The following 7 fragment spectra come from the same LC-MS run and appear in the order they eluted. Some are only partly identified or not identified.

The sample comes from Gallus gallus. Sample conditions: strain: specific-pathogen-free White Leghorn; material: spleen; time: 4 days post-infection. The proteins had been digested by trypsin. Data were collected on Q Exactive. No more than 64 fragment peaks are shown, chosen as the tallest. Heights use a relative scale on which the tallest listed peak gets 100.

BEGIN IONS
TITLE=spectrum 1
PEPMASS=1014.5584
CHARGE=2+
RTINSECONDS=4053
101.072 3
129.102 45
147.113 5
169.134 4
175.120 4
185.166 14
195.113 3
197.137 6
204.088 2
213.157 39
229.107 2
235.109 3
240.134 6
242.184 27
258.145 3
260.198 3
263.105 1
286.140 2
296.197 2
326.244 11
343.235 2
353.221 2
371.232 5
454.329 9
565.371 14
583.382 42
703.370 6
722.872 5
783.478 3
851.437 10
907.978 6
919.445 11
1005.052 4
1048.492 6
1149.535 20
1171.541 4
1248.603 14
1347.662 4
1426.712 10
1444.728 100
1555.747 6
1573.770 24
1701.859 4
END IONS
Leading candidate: VLLKEPVVTESENNSQIK with an M+1 precursor, 0.99
Theoretical neutral mass: 2026.0946 Da
Intensity explained: 90%
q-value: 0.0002
Source protein: Anamorsin (CIAPIN1, Q5ZJA2)
Position in protein: 93-110
Protein's organism: Gallus gallus
Identified fragments: 101.072 [imm. Q]; 129.102 [y1-H2O]; 147.113 [y1]; 185.166 [a2]; 213.157 [b2]; 240.134 [int KE-H2O]; 242.184 [y2-H2O]; 258.145 [int KE]; 260.198 [y2]; 296.197 [int PVV]; 326.244 [b3]; 371.232 [y3-NH3]; 565.371 [b5-H2O]; 583.382 [b5]; 703.370 [y6]; 722.872 [y13^2]; 851.437 [y15^2]; 907.978 [y16^2]; 919.445 [y8]; 1005.052 [precursor-H2O^2]; 1048.492 [y9]; 1149.535 [y10]; 1248.603 [y11]; 1347.662 [y12]; 1426.712 [y13-H2O]; 1444.728 [y13]; 1555.747 [y14-H2O]; 1573.770 [y14]; 1701.859 [y15]

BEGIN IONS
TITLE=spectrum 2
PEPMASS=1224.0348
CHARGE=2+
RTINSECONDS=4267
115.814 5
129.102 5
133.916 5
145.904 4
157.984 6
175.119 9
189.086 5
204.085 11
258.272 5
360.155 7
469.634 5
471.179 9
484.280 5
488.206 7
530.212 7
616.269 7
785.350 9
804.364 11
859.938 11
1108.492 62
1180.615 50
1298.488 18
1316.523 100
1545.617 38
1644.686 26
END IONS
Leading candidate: TSGNQQSVVTQPSTGTNNDFC[Methylthio]SK with an M+1 precursor, 0.90
Theoretical neutral mass: 2445.0537 Da
Intensity explained: 52%
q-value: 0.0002
Source protein: Amyloid beta A4 precursor protein-binding family B member 1-interacting protein (APBB1IP, Q5ZL23)
Position in protein: 88-110
Protein's organism: Gallus gallus
Identified fragments: 129.102 [y1-H2O]; 189.086 [b2]; 360.155 [b4]; 471.179 [b5-NH3]; 488.206 [b5]; 530.212 [y4]; 616.269 [b6]; 785.350 [b8-NH3]; 1316.523 [y12]; 1545.617 [y14]; 1644.686 [y15]

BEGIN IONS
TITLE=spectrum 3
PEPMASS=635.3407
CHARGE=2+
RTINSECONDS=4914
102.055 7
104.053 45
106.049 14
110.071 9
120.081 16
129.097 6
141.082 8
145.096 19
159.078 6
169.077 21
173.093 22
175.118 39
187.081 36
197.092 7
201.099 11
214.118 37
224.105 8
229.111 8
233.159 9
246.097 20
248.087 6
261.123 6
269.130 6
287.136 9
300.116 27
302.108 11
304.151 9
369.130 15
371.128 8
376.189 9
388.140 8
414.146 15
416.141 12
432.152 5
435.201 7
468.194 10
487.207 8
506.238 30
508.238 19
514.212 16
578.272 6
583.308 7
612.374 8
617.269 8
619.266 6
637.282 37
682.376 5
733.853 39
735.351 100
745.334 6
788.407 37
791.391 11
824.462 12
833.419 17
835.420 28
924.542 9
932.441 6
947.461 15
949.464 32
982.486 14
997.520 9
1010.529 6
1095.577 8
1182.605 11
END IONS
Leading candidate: TAVDSLVSYSVK with an M+1 precursor, 0.55
Identified fragments: 145.096 [a2]; 173.093 [b2]; 583.308 [y5]; 682.376 [y6]; 997.520 [y9]

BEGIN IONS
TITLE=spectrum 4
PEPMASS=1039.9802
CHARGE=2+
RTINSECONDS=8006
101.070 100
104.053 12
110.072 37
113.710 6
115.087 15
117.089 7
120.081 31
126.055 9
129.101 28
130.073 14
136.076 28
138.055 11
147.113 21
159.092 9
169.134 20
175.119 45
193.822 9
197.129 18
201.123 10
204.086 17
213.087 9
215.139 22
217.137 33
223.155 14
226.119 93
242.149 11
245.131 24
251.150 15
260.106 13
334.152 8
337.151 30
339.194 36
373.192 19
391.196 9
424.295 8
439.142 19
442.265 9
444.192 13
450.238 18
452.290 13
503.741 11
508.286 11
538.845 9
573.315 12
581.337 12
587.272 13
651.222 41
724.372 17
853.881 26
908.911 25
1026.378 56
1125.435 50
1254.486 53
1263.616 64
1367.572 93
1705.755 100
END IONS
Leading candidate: IMQPQILEVNFNPDC[Methylthio]DR with an M+1 precursor, 0.99
Theoretical neutral mass: 2076.9431 Da
Intensity explained: 58%
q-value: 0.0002
Identified fragments: 101.070 [imm. Q]; 104.053 [imm. M]; 120.081 [imm. F]; 175.119 [y1]; 213.087 [int PD]; 217.137 [a2]; 226.119 [int QP]; 242.149 [int QI]; 245.131 [b2]; 260.106 [int MQ]; 373.192 [b3]; 439.142 [y3]; 452.290 [int PQIL]; 651.222 [y5]; 908.911 [y15-NH3^2]; 1026.378 [y8]; 1125.435 [y9]; 1254.486 [y10]; 1367.572 [y11]; 1705.755 [y14]

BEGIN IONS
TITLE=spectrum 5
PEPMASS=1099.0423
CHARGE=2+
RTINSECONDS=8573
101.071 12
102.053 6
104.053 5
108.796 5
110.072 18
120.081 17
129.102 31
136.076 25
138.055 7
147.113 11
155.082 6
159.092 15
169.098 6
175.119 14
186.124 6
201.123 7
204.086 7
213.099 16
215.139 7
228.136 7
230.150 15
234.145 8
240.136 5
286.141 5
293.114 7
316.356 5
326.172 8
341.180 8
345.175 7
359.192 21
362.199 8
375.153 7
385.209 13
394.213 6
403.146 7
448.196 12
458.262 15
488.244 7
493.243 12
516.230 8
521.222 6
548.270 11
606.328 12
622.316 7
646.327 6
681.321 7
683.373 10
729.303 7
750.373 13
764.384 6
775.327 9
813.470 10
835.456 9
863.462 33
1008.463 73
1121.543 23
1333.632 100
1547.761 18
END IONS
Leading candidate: TKEVYELPDIPGC[Methylthio]VLMQSK with an M+1 precursor, 0.99
Theoretical neutral mass: 2195.0676 Da
Intensity explained: 63%
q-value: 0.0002
Identified fragments: 101.071 [imm. Q]; 102.053 [imm. E]; 104.053 [imm. M]; 129.102 [y1-H2O]; 136.076 [imm. Y]; 147.113 [y1]; 155.082 [int PG]; 230.150 [b2]; 234.145 [y2]; 293.114 [int YE]; 326.172 [int LPD]; 341.180 [b3-H2O]; 345.175 [y3-NH3]; 359.192 [b3]; 362.199 [y3]; 403.146 [int PGC[Methylthio]V]; 458.262 [b4]; 493.243 [y4]; 516.230 [int PGC[Methylthio]VL]; 521.222 [int EVYE]; 606.328 [y5]; 750.373 [b6]; 835.456 [a7]; 863.462 [b7]; 1008.463 [y9]; 1121.543 [y10]; 1333.632 [y12]

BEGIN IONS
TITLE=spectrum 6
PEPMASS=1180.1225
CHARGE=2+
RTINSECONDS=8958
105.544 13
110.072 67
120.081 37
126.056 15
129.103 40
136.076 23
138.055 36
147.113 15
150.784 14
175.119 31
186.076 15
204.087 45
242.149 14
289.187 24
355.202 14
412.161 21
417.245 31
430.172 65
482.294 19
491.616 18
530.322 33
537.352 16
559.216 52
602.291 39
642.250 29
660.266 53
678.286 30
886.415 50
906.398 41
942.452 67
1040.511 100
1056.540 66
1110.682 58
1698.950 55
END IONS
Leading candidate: EYHETFVDINPLTGLVLQAAK with an M+1 precursor, 0.90
Theoretical neutral mass: 2357.2267 Da
Intensity explained: 50%
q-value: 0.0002
Source protein: Scavenger receptor class B member 2 (SCARB2, E1BRR6)
Position in protein: 364-384
Protein's organism: Gallus gallus
Identified fragments: 110.072 [imm. H]; 120.081 [imm. F]; 129.103 [y1-H2O]; 136.076 [imm. Y]; 147.113 [y1]; 242.149 [int LQ]; 289.187 [y3]; 412.161 [b3-H2O]; 417.245 [y4]; 430.172 [b3]; 482.294 [int PLTGL]; 530.322 [y5]; 559.216 [b4]; 642.250 [b5-H2O]; 660.266 [b5]; 906.398 [b7]; 1110.682 [y11]

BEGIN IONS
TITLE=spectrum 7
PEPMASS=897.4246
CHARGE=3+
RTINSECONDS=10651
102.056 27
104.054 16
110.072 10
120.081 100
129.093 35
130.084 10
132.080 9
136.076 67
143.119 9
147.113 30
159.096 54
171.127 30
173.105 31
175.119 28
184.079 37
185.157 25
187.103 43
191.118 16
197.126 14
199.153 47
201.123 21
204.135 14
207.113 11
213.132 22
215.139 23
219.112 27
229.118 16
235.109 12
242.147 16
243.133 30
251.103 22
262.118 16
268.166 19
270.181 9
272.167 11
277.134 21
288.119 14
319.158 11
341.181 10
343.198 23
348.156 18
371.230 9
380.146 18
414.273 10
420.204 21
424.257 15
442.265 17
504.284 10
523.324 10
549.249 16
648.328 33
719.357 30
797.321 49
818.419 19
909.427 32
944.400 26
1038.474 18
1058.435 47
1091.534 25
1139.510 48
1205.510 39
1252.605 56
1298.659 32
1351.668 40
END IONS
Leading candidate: LGAATATVQVGETGEVFNFC[Methylthio]GSETVR with an M+1 precursor, 0.90
Theoretical neutral mass: 2688.2524 Da
Intensity explained: 25%
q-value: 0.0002
Identified fragments: 102.056 [imm. E]; 120.081 [imm. F]; 143.119 [a2]; 175.119 [y1]; 242.147 [b3]; 288.119 [int GET]; 504.284 [y4]; 648.328 [y6]; 797.321 [y7]; 944.400 [y8]; 1058.435 [y9]; 1205.510 [y10]